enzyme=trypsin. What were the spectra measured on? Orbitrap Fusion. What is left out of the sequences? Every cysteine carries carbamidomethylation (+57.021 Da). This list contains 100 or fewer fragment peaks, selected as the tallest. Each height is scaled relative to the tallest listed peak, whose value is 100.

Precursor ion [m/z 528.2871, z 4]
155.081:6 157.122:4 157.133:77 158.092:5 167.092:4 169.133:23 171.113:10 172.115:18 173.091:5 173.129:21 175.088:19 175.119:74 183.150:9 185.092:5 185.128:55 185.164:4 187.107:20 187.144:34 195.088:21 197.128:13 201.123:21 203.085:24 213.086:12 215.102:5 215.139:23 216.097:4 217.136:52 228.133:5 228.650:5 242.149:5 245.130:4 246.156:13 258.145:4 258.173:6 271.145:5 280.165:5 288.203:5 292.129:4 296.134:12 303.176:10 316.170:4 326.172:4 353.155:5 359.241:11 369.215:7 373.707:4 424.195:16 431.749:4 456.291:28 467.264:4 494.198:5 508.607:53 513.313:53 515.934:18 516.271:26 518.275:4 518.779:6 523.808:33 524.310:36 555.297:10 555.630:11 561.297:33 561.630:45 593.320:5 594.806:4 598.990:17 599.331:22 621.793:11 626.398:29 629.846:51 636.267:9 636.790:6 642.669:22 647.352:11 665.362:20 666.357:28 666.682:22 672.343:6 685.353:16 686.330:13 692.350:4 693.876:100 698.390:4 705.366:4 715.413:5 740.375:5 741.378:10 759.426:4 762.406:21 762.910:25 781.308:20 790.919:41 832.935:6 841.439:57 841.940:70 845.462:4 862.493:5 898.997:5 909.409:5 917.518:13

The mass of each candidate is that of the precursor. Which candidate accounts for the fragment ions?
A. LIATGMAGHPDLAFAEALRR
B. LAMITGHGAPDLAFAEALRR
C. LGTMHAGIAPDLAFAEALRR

Answer: B (LAMITGHGAPDLAFAEALRR). Count the b and y ions that match: 12 for A, 20 for B and 12 for C.

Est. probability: 0.99
Peaks accounted for: 175.119 y1 | 258.173 y4(2+) | 715.413 y6 | 862.493 y7 | 431.749 y7(2+) | 467.264 y8(2+) | 523.808 y9(2+) | 629.846 y11(2+) | 665.362 y12(2+) | 693.876 y13(2+) | 762.406 y14(2+) | 508.607 y14(3+) | 790.919 y15(2+) | 841.439 y16(2+) | 561.297 y16(3+) | 598.990 y17(3+) | 642.669 y18(3+) | 666.357 y19(3+) | 185.128 b2 | 316.170 b3 | 158.092 y1-NH3 | 698.390 y6-NH3 | 845.462 y7-NH3 | 685.353 y13-NH3(2+) | 832.935 y16-NH3(2+) | 157.133 a2 | 167.092 GH-CO internal | 175.088 AM-CO internal | 185.092 PD-CO internal | 187.144 IT-CO internal | 195.088 GH internal | 197.128 IT-H2O internal | 203.085 AM internal | 213.086 PD internal | 215.139 IT internal | 217.136 MI-CO internal | 245.130 MI internal | 296.134 TGH internal | 326.172 PDL internal | 353.155 TGHG internal | 524.310 y9(2+) iso1 | 561.630 y16(3+) iso1 | 762.910 y14(2+) iso1 | 841.940 y16(2+) iso1